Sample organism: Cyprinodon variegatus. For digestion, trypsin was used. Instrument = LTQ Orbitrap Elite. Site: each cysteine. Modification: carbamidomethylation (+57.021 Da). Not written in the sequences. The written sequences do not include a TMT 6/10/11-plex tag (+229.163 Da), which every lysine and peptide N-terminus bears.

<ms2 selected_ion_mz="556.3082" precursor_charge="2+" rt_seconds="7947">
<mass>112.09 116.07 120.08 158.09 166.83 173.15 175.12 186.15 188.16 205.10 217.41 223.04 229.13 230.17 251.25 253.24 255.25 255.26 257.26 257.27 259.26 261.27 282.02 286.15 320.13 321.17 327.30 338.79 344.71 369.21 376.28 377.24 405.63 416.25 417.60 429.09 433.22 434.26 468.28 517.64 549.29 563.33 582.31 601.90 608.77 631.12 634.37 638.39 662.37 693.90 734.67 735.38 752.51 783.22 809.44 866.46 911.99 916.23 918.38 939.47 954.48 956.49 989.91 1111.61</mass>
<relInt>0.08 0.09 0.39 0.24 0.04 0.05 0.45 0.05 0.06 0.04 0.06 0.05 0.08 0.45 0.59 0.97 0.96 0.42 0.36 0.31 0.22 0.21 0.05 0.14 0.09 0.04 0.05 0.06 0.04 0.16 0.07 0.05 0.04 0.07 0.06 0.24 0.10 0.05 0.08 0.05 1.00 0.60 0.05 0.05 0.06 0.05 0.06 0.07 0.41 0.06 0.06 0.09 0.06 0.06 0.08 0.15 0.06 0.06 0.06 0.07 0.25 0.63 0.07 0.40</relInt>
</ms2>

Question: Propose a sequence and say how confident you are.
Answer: FGDLFGAR (confidence 99%)

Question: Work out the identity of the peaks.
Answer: 175.12 -> y(1), 563.33 -> y(5), 735.38 -> y(7), 377.24 -> b(1), 434.26 -> b(2), 549.29 -> b(3), 662.37 -> b(4), 809.44 -> b(5), 866.46 -> b(6), 158.09 -> y(1)-NH3, 229.13 -> y(2)-NH3, 286.15 -> y(3)-NH3, 433.22 -> y(4)-NH3, 416.25 -> b(2)-H2O, 634.37 -> a(4), 1111.61 -> precursor, 112.09 -> imm(R-NH3), 120.08 -> imm(F), 230.17 -> whole tag

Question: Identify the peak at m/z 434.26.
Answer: Peak at m/z 434.26, assigned b(2): the first 2 residues (FG), charge 1+.